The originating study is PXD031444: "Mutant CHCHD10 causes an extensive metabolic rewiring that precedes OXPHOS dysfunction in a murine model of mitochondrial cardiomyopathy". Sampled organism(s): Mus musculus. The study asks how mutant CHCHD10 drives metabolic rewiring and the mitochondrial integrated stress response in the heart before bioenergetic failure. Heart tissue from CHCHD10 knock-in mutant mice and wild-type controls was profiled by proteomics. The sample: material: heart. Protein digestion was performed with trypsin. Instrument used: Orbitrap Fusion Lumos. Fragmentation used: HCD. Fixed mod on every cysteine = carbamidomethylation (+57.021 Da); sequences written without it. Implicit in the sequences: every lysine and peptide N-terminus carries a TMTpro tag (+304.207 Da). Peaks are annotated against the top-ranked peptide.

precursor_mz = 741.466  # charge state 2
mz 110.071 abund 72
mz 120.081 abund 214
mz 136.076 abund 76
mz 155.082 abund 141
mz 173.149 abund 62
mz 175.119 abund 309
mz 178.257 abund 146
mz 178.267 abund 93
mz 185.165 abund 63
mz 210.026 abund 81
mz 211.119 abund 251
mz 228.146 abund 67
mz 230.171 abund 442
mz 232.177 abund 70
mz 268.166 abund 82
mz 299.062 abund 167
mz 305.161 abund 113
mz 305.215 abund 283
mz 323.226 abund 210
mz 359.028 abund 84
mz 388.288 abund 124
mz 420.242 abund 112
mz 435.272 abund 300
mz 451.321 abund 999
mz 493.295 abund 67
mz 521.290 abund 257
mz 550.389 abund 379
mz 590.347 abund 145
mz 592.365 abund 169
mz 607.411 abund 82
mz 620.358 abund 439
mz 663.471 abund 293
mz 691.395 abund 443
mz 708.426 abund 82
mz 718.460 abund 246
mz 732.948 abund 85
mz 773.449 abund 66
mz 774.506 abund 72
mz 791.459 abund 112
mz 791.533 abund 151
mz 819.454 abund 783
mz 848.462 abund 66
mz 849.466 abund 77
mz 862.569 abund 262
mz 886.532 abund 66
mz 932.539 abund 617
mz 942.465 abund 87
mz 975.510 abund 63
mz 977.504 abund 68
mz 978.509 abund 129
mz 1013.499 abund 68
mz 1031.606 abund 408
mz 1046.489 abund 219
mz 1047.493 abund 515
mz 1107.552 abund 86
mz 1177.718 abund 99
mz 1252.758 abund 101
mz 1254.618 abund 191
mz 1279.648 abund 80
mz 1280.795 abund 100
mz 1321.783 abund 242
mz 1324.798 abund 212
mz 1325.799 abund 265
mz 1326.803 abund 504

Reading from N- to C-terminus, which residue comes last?
Lysine, written K.

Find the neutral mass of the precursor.
1480.917 Da, the result of (m/z minus 1.00728) times 2.

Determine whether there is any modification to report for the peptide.
Nope.

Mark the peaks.
| m/z | ion |
|---|---|
| 451.321 | y1 +K |
| 791.533 | y4 +NIL |
| 862.569 | y5 +A |
| 420.242 | b1 +D |
| 521.290 | b2 +T |
| 620.358 | b3 +V |
| 691.395 | b4 +A |
| 1031.606 | b7 +NIL |
| 774.506 | y4-NH3 |
| 493.295 | a2 |
| 592.365 | a3 |
| 732.948 | p-NH3 2+ |
| 305.215 | tag ion |

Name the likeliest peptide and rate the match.
DTVANILK
Estimated probability: 95%
Alternatives: n/a

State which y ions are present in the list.
y1, y4 and y5.

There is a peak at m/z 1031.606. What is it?
The ion b7 accounts for m/z 1031.606: the first 7 residues (DTVANIL), charge 1+.